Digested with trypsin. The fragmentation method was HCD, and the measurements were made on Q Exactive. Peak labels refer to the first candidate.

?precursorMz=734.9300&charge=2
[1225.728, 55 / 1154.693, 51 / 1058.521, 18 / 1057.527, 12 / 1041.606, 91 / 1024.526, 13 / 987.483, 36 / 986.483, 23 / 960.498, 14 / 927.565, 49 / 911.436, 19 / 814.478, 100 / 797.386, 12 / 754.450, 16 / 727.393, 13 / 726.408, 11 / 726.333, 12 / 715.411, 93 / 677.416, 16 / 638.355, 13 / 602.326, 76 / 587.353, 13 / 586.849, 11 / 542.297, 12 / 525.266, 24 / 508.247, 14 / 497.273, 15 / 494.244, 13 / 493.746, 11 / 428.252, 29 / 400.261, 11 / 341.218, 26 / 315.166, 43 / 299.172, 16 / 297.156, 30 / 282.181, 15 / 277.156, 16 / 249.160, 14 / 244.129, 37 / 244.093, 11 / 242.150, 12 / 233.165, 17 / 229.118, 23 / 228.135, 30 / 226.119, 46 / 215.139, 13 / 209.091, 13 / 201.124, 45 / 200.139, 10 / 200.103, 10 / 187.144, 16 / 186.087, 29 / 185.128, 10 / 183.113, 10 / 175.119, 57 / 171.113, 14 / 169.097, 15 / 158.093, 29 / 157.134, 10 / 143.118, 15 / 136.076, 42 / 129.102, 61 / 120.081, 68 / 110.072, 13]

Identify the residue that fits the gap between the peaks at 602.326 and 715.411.
The residue mass of leucine or isoleucine (L/I) is 113.084, which matches the gap of 113.085.

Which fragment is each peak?
* 143.118 = internal-LG-CO
* 157.134 = internal-AL-CO
* 158.093 = y1-NH3
* 171.113 = internal-LG
* 175.119 = y1
* 185.128 = internal-AL
* 186.087 = internal-GQ
* 200.139 = internal-KA
* 226.119 = b2-H2O
* 228.135 = internal-LN
* 242.150 = internal-QI
* 244.129 = b2
* 297.156 = b3-H2O
* 299.172 = internal-ALN
* 315.166 = b3
* 341.218 = internal-LNL
* 428.252 = b4
* 525.266 = b5-NH3
* 542.297 = b5
* 602.326 = y5
* 638.355 = b6-NH3
* 677.416 = y12++
* 715.411 = y6
* 726.408 = p-NH3++
* 754.450 = b7
* 814.478 = y7
* 927.565 = y8
* 1041.606 = y9
* 1154.693 = y10
* 1225.728 = y11

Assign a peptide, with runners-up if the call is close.
DKALNLVLGQIER (99%)

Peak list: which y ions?
y1, y5, y6, y7, y8, y9, y10, y11 and y12.